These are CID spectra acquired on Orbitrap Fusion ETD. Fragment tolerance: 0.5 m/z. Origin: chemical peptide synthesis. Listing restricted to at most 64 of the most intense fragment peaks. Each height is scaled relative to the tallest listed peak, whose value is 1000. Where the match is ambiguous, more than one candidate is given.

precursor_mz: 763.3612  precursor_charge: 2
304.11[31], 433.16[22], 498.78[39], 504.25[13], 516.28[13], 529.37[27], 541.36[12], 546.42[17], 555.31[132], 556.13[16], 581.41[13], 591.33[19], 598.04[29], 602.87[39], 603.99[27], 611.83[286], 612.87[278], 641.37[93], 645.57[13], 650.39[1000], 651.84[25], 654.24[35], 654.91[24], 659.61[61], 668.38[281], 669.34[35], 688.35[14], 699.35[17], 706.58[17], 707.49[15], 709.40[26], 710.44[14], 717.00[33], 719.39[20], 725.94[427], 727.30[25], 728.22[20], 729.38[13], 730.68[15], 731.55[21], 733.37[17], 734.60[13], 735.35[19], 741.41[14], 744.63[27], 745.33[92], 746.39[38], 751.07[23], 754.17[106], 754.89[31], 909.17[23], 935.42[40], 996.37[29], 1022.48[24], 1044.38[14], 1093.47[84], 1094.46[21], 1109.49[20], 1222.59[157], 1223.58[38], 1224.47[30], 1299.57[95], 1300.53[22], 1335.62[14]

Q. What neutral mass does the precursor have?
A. Using (m/z − 1.00728) × 2, the mass is 1524.708 Da.

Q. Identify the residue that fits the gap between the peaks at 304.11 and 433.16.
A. Gap of 129.05 observed, consistent with residue mass 129.04 for glutamate (E).

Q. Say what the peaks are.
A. 304.11 (y3 +LDG) | 433.16 (y4 +E) | 1299.57 (y13) | 650.39 (y13++) | 733.37 (b7) | 935.42 (b9 +SD) | 1022.48 (b10 +S) | 1093.47 (b11 +A) | 1222.59 (b12 +E) | 611.83 (b12++) | 1335.62 (b13 +L) | 668.38 (b13++) | 725.94 (b14++ +D) | 641.37 (y13-H2O++) | 754.17 (precursor-H2O++) | 1094.46 (b11 13C) | 1223.58 (b12 13C) | 1300.53 (y13 13C)

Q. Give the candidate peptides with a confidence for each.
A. LLPSANHSDSAELDG - almost certain, 99%

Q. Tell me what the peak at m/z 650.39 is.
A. m/z 650.39 is y13++: the last 13 residues (PSANHSDSAELDG), charge 2+.